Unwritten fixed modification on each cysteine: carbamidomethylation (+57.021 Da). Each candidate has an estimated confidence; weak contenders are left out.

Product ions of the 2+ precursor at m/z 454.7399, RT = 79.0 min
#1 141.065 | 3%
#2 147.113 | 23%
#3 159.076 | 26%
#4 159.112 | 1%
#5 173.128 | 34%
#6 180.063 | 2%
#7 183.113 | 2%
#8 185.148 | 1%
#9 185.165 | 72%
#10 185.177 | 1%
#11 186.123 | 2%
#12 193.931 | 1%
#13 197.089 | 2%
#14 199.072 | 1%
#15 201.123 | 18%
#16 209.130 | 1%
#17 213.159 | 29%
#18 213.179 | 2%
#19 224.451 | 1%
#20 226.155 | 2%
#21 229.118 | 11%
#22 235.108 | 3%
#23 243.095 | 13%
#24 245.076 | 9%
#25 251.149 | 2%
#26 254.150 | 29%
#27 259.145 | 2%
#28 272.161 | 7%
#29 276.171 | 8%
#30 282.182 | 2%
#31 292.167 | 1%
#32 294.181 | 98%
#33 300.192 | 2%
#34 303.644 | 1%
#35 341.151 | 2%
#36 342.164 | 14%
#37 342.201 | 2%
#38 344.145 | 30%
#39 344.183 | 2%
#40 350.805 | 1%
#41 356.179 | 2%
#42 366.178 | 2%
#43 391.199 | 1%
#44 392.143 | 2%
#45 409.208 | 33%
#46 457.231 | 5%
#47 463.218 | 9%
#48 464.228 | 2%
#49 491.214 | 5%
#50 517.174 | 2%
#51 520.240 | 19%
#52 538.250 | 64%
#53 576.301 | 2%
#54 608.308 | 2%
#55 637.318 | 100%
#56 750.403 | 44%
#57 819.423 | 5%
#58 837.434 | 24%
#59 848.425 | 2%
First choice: ASLVEDFK, 0.99
Chemical formula: C41H65N9O14
Precursor mass error: +0.2 ppm
Bond coverage: 7 of 7
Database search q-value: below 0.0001
Organism: Bdellovibrio bacteriovorus
Order not fixed by the main ion series: none
What each peak is:
147.11,y1+
294.18,y2+
409.21,y3+
538.25,y4+
637.32,y5+
750.40,y6+
837.43,y7+
159.08,b2+
272.16,b3+
276.17,y2-H2O+
391.20,y3-H2O+
520.24,y4-H2O+
819.42,y7-H2O+
141.07,b2-H2O+
254.15,b3-H2O+
173.13,internal SL-CO
183.11,internal SL-H2O
185.17,internal LV-CO
201.12,internal SL
213.16,internal LV
229.12,internal VE
245.08,internal ED
282.18,internal SLV-H2O
300.19,internal SLV
342.20,internal LVE
344.15,internal VED
392.14,internal EDF
457.23,internal LVED
491.21,internal VEDF

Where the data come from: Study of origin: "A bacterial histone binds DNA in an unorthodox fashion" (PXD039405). Experimental condition: organism: Bdellovibrio bacteriovorus; material: cells; extract: whole cell extract; method: Q Exactive, HCD, 120 min gradient. The peptides come from proteins digested with trypsin. MS2 fragmentation method: HCD.